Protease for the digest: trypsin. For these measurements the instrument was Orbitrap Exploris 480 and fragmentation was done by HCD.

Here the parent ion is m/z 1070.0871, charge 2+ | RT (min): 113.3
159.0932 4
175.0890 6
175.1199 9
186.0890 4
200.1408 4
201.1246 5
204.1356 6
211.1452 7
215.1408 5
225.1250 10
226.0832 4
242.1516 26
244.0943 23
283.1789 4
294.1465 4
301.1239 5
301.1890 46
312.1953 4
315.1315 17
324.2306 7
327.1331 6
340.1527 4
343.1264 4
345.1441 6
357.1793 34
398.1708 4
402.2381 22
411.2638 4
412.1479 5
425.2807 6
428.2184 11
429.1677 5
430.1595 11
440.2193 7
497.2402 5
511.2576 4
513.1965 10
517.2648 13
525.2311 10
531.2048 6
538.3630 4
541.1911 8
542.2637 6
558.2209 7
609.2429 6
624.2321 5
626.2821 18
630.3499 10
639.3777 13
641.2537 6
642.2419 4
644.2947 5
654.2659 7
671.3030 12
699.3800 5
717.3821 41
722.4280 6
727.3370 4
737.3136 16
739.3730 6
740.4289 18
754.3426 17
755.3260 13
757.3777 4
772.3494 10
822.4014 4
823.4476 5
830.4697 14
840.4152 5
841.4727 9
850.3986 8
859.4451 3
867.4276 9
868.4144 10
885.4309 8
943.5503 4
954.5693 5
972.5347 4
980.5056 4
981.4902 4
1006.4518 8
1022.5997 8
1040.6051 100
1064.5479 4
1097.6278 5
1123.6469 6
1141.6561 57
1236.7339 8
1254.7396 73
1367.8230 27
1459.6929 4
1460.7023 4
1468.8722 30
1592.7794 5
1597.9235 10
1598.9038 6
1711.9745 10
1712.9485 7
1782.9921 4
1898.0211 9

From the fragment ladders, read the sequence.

Neutral precursor mass: 2138.160 Da, from m/z 1070.0871 at charge 2+.

y ions, from the C-terminus, starting at water plus a proton (19.018):
y2 204.1356: +185.1178 = a gap that may be G + K (this step gives no order)
y3 301.1890: +97.0534 = P
y4 402.2381: +101.0491 = T
y5 517.2648: +115.0267 = D
y6 630.3499: +113.0851 = L/I
y7 717.3821: +87.0322 = S
y8 830.4697: +113.0876 = L/I
y9 943.5503: +113.0806 = L/I
y10 1040.6051: +97.0548 = P
y11 1141.6561: +101.0510 = T
y12 1254.7396: +113.0835 = L/I
y13 1367.8230: +113.0834 = L/I
y14 1468.8722: +101.0492 = T
y15 1597.9235: +129.0513 = E
y16 1711.9745: +114.0510 = N
y17 1782.9921: +71.0176 = A
y18 1898.0211: +115.0290 = D
Spacing between the final y ion and MH+: 241.15 = a gap that may be L/I + Q (this step gives no order)

Series: b; read from: N-terminus; start: a proton (1.007):
b2 242.1516: +241.1443 = a gap that may be L/I + Q (this step gives no order)
b3 357.1793: +115.0277 = D
b4 428.2184: +71.0391 = A
b5 542.2637: +114.0453 = N
b6 671.3030: +129.0393 = E
b7 772.3494: +101.0464 = T
b8 885.4309: +113.0815 = L/I

Sequence with mass gaps: <241.1443>DANETLLTPLLSLDTP<185.1178>. L is written for L/I.

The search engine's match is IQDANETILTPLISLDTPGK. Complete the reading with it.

241.1443: IQ, 241.143 by calculation
185.1178: GK, 185.116 by calculation
Peptide mass: 2138.147 Da (calculated).

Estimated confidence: 0.99
Assignments: 204.1356 y2 | 301.1890 y3 | 402.2381 y4 | 517.2648 y5 | 630.3499 y6 | 717.3821 y7 | 830.4697 y8 | 943.5503 y9 | 1040.6051 y10 | 1141.6561 y11 | 1254.7396 y12 | 1367.8230 y13 | 1468.8722 y14 | 1597.9235 y15 | 1711.9745 y16 | 1782.9921 y17 | 1898.0211 y18 | 242.1516 b2 | 357.1793 b3 | 428.2184 b4 | 542.2637 b5 | 671.3030 b6 | 772.3494 b7 | 885.4309 b8 | 283.1789 y3-H2O | 1022.5997 y10-H2O | 1123.6469 y11-H2O | 1236.7339 y12-H2O | 225.1250 b2-NH3 | 340.1527 b3-NH3 | 525.2311 b5-NH3 | 754.3426 b7-H2O | 755.3260 b7-NH3 | 867.4276 b8-H2O | 868.4144 b8-NH3 | 980.5056 b9-H2O | 981.4902 b9-NH3 | 186.0890 int(AN) | 201.1246 int(IS) | 211.1452 int(PL) | 215.1408 int(TI) | 244.0943 int(QD) | 312.1953 int(LTP) | 315.1315 int(QDA) | 324.2306 int(PLI) | 327.1331 int(NET-H2O) | 345.1441 int(NET) | 411.2638 int(PLIS) | 425.2807 int(ILTP) | 430.1595 int(DANE) | 639.3777 int(PLISLD)